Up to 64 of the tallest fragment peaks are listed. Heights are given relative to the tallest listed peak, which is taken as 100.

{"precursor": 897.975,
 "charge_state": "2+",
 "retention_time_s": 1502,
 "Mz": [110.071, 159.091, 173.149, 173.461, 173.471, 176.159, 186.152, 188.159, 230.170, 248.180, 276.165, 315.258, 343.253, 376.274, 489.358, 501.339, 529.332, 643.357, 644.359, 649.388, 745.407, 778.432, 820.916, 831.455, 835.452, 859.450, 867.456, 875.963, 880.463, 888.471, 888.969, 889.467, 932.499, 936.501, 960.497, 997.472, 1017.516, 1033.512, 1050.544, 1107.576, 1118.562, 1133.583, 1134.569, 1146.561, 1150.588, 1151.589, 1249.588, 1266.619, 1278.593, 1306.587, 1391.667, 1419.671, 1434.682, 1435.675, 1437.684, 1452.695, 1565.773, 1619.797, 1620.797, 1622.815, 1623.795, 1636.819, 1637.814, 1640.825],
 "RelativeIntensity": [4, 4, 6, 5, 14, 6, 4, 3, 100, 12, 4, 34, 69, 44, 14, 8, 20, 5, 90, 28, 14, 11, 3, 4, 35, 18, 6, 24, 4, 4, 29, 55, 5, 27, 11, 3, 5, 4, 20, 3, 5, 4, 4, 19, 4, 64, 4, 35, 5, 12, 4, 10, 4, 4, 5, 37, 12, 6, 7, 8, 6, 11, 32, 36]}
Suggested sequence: (+229.16)-LWDTNTGEC(+57.02)LK(+229.16)
Confidence: 0.99
Lower-ranked matches: none
Bonds covered: 10 of 10
Stretches of unproven order: none
Peak labels:
| m/z | ion |
|---|---|
| 159.09 | Imm-W |
| 230.17 | cleaved tag |
| 315.26 | a1 |
| 343.25 | b1 |
| 376.27 | y1 |
| 489.36 | y2 |
| 501.34 | a2 |
| 529.33 | b2 |
| 644.36 | b3 |
| 649.39 | y3 |
| 745.41 | b4 |
| 778.43 | y4 |
| 831.46 | a5 |
| 835.45 | y5 |
| 859.45 | b5 |
| 888.97 | precursor-H2O^2 |
| 889.47 | precursor-NH3^2 |
| 932.50 | a6 |
| 936.50 | y6 |
| 960.50 | b6 |
| 1017.52 | b7 |
| 1033.51 | y7-NH3 |
| 1050.54 | y7 |
| 1118.56 | a8 |
| 1133.58 | y8-H2O |
| 1134.57 | y8-NH3 |
| 1146.56 | b8 |
| 1151.59 | y8 |
| 1249.59 | y9-NH3 |
| 1266.62 | y9 |
| 1278.59 | a9 |
| 1306.59 | b9 |
| 1419.67 | b10 |
| 1434.68 | y10-H2O |
| 1435.68 | y10-NH3 |
| 1452.70 | y10 |

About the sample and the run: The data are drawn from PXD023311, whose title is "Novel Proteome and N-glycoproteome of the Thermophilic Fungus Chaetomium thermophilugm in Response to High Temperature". This one is from Thermochaetoides thermophila. The sample: strain: CGMCC 3.17990; material: mycelium; medium: CCM medium; time: 3 days growth; temperature: 30, 50 and 55 °C mixed in one TMT set; fraction: 2. Proteins were digested with trypsin. Recorded with HCD fragmentation (instrument: Q Exactive Plus).